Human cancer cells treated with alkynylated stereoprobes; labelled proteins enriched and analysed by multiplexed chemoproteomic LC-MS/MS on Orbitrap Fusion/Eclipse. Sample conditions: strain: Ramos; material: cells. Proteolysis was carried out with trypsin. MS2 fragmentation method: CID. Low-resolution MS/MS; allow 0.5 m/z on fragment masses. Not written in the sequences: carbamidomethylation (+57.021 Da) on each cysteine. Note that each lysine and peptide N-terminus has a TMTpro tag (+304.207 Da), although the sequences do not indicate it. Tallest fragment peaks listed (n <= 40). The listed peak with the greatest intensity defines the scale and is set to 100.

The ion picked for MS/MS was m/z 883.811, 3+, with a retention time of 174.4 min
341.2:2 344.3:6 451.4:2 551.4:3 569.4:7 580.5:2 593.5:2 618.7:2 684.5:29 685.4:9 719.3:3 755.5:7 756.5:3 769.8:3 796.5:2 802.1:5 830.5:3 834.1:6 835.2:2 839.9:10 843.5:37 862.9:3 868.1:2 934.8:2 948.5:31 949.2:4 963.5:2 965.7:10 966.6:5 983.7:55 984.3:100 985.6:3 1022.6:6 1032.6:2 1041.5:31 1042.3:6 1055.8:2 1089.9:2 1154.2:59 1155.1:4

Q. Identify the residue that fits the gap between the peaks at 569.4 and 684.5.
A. The distance between the peaks is 115.1, which fits the residue mass of aspartate (D), 115.0.

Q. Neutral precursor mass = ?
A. Using (m/z − 1.00728) × 3, the mass is 2648.411 Da.

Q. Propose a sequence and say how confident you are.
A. ALQLLDEVLHTM(ox)PIADPQPLD 0.99

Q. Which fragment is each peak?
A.
* 344.3 = y3
* 551.4 = y5-H2O
* 569.4 = y5
* 684.5 = y6
* 685.4 = y6 M+1
* 719.3 = b10²⁺
* 755.5 = y7
* 756.5 = y7 M+1
* 769.8 = b11²⁺
* 834.1 = b12-H2O²⁺
* 843.5 = b12²⁺ or b5
* 948.5 = b14²⁺
* 965.7 = y9
* 966.6 = y9 M+1
* 983.7 = b15²⁺
* 1041.5 = b16²⁺

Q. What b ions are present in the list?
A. b10, b11, b14, b15 and b16.

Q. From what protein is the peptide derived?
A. Mothers against decapentaplegic homolog 4 (SMAD4, Q13485), residues 532 to 552.